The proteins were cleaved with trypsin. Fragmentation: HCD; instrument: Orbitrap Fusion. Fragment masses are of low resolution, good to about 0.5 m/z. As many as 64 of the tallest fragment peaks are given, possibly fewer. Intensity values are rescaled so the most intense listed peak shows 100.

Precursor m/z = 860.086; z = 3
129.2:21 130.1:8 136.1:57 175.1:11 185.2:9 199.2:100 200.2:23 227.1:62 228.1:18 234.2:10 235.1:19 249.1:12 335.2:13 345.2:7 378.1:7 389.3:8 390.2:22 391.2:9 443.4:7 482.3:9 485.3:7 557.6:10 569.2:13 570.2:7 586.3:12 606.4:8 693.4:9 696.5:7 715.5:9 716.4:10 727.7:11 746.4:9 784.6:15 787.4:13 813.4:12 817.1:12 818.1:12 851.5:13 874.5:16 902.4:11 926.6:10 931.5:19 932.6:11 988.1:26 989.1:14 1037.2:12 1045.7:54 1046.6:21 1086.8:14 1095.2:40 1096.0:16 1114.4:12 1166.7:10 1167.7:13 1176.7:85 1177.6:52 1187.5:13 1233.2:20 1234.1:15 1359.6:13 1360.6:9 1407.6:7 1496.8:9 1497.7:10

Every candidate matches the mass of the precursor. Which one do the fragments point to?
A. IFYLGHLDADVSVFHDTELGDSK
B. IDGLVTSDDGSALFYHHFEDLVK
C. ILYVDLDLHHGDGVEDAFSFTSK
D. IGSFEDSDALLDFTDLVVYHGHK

C

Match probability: 99%
Interpreted peaks: 129.2 [y1-H2O], 136.1 [Y immonium], 199.2 [a2], 227.1 [b2], 234.2 [y2], 335.2 [y3], 390.2 [b3], 482.3 [y4], 569.2 [y5], 586.3 [b5-H2O], 696.5 [b12(2+)], 716.4 [y6], 787.4 [y7], 902.4 [y8], 931.5 [y17(2+)], 988.1 [y18(2+)], 1045.7 [y19(2+)], 1095.2 [y20(2+)], 1167.7 [y21-H2O(2+)], 1176.7 [y21(2+)], 1187.5 [y11], 1233.2 [y22(2+)], 1359.6 [y13], 1360.6 [y13 M+1], 1496.8 [y14], 1497.7 [y14 M+1]